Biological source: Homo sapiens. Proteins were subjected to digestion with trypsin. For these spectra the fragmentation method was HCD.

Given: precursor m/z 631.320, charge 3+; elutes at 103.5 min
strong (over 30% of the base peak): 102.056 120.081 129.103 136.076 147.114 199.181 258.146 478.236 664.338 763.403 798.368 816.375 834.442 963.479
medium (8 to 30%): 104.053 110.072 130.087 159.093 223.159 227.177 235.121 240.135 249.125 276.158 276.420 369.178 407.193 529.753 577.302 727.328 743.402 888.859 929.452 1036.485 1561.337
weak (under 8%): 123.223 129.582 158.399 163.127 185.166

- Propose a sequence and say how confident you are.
  EKEAAASEIEAVSVAMEK - confident

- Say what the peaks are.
  102.056  a1
104.053  imm(M)
129.103  y1-H2O
130.087  y1-NH3
147.114  y1
240.135  b2-H2O
258.146  b2
276.158  y2
369.178  b3-H2O
407.193  y3
478.236  y4
529.753  b10++
577.302  y5
664.338  y6
763.403  y7
798.368  b8-H2O
816.375  b8
834.442  y8
929.452  b9
963.479  y9

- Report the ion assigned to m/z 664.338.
  The annotation at m/z 664.338 is y6, which stands for the last 6 residues (SVAMEK), charge 1+.

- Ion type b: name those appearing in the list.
  b2, b8, b9 and b10.